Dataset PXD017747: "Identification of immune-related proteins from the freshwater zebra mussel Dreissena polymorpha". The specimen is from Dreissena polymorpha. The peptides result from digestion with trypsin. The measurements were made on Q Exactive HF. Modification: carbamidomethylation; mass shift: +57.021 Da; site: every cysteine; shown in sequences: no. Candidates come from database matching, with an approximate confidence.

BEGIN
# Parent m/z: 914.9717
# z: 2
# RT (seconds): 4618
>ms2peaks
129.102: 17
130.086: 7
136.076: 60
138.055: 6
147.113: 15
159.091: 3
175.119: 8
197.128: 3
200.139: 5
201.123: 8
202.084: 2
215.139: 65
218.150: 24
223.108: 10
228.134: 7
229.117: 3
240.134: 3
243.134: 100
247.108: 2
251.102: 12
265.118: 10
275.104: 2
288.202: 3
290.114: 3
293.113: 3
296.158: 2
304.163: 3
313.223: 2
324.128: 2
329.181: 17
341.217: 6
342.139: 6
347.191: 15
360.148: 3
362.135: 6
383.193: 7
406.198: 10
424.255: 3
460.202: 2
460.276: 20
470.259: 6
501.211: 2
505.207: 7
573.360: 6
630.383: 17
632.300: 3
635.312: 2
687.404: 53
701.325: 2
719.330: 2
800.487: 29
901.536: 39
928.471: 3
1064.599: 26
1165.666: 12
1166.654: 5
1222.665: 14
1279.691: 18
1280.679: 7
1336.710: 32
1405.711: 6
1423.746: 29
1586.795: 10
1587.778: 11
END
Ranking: {"IEYSGGGTYTLGGLLEAK": 0.99}
Modified residues: none | Formula: C82H129N19O28 | Calculated monoisotopic mass: 1827.9254 Da | Explained intensity: 83% | Bonds covered: 15 of 17 | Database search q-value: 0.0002 | Protein match: Sushi, von Willebrand factor type A, EGF and pentraxin domain-containing protein 1 (DPMN_082738, A0A9D3Y9T2) | Measured neutral mass: 1827.929 Da | Residues whose order the peaks leave open: I1-E2, G7-T8
Assigned peaks:
129.10,y(1)-H2O
130.09,y(1)-NH3
136.08,imm Y
147.11,y(1)
200.14,y(2)-H2O
201.12,y(2)-NH3
202.08,int(SGG)
215.14,a(2)
218.15,y(2)
223.11,int(YS-CO)
228.13,int(LGG)
243.13,b(2)
247.11,int(TY-H2O)
251.10,int(YS)
265.12,int(TY)
275.10,int(EY-H2O)
293.11,int(EY)
329.18,y(3)-H2O
341.22,int(LGGL)
347.19,y(3)
406.20,b(3)
460.28,y(4)
573.36,y(5)
630.38,y(6)
687.40,y(7)
800.49,y(8)
901.54,y(9)
1064.60,y(10)
1222.67,y(12)
1279.69,y(13)
1336.71,y(14)
1423.75,y(15)
1586.80,y(16)